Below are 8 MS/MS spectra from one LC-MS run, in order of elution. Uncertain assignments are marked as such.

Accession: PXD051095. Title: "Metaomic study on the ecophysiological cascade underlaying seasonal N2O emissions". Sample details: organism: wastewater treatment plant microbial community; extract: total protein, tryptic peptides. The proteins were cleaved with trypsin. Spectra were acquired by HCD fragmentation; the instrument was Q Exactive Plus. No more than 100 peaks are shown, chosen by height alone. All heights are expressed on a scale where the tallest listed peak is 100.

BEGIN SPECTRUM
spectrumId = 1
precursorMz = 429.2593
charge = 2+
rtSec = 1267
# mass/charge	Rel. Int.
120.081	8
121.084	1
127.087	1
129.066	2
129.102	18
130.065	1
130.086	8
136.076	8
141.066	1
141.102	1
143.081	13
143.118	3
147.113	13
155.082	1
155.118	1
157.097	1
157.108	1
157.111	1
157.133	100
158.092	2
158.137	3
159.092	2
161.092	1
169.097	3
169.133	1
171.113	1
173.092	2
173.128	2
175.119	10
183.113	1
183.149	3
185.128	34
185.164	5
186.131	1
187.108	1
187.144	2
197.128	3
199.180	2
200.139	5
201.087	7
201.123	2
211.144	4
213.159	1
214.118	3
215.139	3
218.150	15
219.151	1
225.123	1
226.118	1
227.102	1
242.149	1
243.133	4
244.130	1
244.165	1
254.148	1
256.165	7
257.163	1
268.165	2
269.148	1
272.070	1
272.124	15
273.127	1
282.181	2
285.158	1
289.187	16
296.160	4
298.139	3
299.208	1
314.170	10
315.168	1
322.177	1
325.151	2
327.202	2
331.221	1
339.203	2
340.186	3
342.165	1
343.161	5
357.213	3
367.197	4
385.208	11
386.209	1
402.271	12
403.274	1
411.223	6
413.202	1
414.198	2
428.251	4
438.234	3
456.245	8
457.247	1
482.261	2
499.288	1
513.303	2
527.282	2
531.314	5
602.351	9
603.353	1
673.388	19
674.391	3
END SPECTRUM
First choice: ALAAELAAK
Reliability: fairly confident, 95%
PTMs: none
Residues the ladder does not order: A1-L2
Assignments:
129.102  y1-18
130.086  y1-17
143.081  int. AA
147.113  y1
157.133  a2
158.137  a2 isotope
173.092  int. AE-28
185.128  b2
186.131  b2 isotope
200.139  y2-18
201.087  int. AE
201.123  y2-17
215.139  int. EL-28
218.150  y2
219.151  y2 isotope
225.123  int. EL-18
243.133  int. EL
256.165  b3
272.124  int. AAE
273.127  int. AAE isotope
289.187  y3
296.160  int. AEL-18
299.208  a4
314.170  int. AEL
327.202  b4
385.208  int. LAAE
386.209  int. LAAE isotope
402.271  y4
403.274  y4 isotope
428.251  a5
438.234  b5-18
456.245  b5
457.247  b5 isotope
513.303  y5-18
531.314  y5
602.351  y6
603.353  y6 isotope
673.388  y7
674.391  y7 isotope

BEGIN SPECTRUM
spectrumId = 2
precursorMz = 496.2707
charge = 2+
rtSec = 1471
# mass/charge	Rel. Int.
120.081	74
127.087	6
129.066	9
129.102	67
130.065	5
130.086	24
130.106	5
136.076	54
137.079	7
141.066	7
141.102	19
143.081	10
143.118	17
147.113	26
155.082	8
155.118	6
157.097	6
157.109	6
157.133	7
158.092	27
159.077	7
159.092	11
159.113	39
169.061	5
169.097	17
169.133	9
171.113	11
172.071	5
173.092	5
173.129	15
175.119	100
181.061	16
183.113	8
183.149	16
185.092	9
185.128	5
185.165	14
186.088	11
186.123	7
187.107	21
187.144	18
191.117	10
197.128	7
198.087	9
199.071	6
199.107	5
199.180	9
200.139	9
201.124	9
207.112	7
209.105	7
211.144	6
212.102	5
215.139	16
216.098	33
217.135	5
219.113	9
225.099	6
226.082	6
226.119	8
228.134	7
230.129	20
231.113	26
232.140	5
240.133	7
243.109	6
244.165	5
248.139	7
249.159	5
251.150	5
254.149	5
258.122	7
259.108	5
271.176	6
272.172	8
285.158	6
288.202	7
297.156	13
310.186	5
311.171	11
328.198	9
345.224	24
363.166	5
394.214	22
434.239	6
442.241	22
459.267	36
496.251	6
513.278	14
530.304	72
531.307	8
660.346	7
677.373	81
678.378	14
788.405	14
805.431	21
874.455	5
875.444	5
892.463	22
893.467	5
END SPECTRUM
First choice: VSQFANGLR
Reliability: confident, 99%
PTMs: none
Residues the ladder does not order: none
Assignments:
120.081  immonium F
143.118  int. GL-28
157.109  y1-18
158.092  y1-17
159.113  a2
169.097  b2-18
171.113  int. GL
172.071  int. NG
175.119  y1
186.088  int. AN
187.107  b2
191.117  int. FA-28
198.087  int. SQ-18
216.098  int. SQ
219.113  int. FA
243.109  int. ANG
271.176  y2-17
285.158  int. NGL
288.202  y2
297.156  b3-18
328.198  y3-17
345.224  y3
363.166  int. SQF
442.241  y4-17
459.267  y4
513.278  y5-17
530.304  y5
531.307  y5 isotope
660.346  y6-17
677.373  y6
678.378  y6 isotope
788.405  y7-17
805.431  y7
874.455  y8-18
875.444  y8-17
892.463  y8
893.467  y8 isotope

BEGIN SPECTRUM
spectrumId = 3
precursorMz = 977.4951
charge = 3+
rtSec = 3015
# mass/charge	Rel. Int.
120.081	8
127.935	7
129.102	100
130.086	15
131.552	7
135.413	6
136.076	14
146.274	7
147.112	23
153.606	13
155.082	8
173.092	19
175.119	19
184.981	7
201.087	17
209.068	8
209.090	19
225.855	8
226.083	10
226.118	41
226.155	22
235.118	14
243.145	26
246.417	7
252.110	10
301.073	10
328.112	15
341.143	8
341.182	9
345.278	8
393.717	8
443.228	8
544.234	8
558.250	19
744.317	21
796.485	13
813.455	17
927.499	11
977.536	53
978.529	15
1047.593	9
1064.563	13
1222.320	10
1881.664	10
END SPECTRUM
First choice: AENKDADPDDPKSTLGVLHNPHSFVVK
Reliability: fairly confident, 90%
PTMs: none
Protein match: Rhamnogalacturonan lyase domain-containing protein (NIDE3308, D8PIA9)
Residues the ladder does not order: A1-E2, N3-K4, A6-D7, P8-L18, P21-V26
Assignments:
120.081  immonium F
129.102  y1-18
130.086  y1-17
147.112  y1
173.092  a2
201.087  b2
328.112  int. DPD
341.182  int. DPK
443.228  b4
558.250  b5
744.317  b7
813.455  y7
927.499  y8
1064.563  y9

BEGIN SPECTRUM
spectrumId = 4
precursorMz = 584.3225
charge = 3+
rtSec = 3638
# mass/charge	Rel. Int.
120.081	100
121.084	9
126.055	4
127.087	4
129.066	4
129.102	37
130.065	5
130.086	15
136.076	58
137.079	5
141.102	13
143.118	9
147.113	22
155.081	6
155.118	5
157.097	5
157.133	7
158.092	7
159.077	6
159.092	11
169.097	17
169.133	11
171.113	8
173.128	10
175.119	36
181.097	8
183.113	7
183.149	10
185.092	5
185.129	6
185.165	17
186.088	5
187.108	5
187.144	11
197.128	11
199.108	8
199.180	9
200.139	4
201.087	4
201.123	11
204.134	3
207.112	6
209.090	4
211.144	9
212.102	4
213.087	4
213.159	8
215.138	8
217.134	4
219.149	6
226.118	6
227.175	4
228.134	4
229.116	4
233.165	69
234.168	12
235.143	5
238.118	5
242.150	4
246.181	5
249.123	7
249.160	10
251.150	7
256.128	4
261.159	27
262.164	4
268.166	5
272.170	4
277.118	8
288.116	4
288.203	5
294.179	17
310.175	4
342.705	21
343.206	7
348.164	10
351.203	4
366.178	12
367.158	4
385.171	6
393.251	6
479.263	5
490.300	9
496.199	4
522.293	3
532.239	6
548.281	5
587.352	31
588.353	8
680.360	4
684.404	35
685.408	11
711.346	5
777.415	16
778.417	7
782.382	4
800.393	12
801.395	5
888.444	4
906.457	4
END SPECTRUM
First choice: EVHLSYAPAVPPTITR
Reliability: confident, 98%
PTMs: none
Protein match: Putative Nitrite reductase (NO-forming) (BN381_80376, R4Z731)
Residues the ladder does not order: E1-V2, S5-A7, P8-V10, T13-T15
Assignments:
136.076  immonium Y
137.079  immonium Y isotope
158.092  y1-17
175.119  y1
201.123  a2
229.116  b2
268.166  int. PAV
294.179  y5^2+
342.705  y6^2+
343.206  y6^2+ isotope
348.164  b3-18
366.178  b3
479.263  b4
490.300  y4
548.281  b5-18
587.352  y5
588.353  y5 isotope
684.404  y6
685.408  y6 isotope
711.346  b6-18
782.382  b7-18
800.393  b7
801.395  b7 isotope

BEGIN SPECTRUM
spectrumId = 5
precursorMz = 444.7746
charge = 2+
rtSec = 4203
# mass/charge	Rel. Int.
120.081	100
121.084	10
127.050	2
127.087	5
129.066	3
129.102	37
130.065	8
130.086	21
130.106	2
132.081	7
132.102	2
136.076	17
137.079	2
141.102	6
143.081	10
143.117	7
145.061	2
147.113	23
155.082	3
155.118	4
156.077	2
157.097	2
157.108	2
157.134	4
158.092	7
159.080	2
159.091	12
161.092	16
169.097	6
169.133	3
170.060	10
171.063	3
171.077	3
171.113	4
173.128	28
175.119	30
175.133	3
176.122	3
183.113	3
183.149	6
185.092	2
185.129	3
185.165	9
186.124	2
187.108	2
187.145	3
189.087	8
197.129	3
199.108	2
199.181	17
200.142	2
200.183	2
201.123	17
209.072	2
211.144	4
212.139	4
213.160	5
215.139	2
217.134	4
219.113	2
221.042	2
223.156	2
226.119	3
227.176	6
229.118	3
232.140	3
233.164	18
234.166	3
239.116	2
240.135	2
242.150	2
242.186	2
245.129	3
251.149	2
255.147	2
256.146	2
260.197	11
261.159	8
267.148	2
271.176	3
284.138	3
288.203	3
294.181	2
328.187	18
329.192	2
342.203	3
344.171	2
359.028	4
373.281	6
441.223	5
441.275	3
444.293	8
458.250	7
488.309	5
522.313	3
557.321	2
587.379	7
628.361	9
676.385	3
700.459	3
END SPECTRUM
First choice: no reliable match

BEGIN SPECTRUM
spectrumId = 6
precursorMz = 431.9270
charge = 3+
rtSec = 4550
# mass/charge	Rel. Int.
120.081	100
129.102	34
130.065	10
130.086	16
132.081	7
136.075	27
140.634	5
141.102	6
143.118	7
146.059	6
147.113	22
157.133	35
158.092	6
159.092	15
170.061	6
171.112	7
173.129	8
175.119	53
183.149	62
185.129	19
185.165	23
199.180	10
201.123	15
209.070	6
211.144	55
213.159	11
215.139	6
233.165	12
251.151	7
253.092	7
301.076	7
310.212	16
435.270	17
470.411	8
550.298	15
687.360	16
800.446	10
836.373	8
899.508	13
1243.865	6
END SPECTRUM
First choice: IAPLVIHDLFR
Reliability: confident, 98%
PTMs: none
Protein match: Diiron oxygenase (BN381_240010, R4YYP0)
Residues the ladder does not order: I1-A2, P3-L4, L9-F10
Assignments:
120.081  immonium F
157.133  a2
158.092  y1-17
175.119  y1
185.129  b2
310.212  int. PLV
435.270  y3
550.298  y4
687.360  y5
800.446  y6
899.508  y7

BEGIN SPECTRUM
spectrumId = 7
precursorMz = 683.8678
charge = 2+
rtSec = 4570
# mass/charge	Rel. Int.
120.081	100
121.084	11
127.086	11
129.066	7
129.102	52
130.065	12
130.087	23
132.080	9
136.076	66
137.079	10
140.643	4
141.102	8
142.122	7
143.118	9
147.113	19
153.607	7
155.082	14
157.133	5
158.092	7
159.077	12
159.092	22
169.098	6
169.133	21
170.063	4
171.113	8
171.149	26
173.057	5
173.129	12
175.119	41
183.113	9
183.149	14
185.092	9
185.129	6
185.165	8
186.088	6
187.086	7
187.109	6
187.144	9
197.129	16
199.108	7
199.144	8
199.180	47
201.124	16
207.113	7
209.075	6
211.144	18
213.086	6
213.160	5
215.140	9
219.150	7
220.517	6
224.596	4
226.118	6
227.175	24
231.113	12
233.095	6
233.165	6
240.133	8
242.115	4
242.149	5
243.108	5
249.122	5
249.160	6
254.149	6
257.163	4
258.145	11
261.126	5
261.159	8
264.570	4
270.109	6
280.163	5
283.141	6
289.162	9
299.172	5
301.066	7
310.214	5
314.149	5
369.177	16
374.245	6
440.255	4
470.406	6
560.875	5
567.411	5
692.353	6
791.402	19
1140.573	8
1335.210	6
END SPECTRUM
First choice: unknown

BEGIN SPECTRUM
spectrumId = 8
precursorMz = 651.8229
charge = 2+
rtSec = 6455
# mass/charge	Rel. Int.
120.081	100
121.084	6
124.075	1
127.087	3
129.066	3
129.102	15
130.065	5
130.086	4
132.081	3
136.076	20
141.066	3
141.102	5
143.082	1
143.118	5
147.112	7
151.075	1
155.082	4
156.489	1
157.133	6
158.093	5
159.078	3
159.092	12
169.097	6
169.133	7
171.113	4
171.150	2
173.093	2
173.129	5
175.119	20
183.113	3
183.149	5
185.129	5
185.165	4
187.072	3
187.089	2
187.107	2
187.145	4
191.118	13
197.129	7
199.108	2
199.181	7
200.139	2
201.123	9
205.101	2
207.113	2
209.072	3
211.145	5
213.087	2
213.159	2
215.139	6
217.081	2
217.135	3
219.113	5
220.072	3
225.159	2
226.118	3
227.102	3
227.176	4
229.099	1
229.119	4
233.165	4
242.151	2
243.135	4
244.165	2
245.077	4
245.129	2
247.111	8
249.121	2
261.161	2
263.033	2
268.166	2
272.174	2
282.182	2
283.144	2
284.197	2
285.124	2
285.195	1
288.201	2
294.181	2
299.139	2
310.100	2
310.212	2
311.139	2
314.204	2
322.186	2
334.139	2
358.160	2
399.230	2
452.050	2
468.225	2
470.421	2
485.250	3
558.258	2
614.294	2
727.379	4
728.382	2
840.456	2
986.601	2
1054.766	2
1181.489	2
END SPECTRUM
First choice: FADELLEYFR
Reliability: fairly confident, 95%
PTMs: none
Protein match: ATP synthase subunit alpha (atpA, A0A936NA58)
Residues the ladder does not order: F1-A2
Assignments:
120.081  immonium F
121.084  immonium F isotope
136.076  immonium Y
158.093  y1-17
175.119  y1
191.118  a2
219.113  b2
322.186  y2
334.139  b3
358.160  int. DEL
468.225  y3-17
485.250  y3
558.258  b5-18
614.294  y4
727.379  y5
728.382  y5 isotope
840.456  y6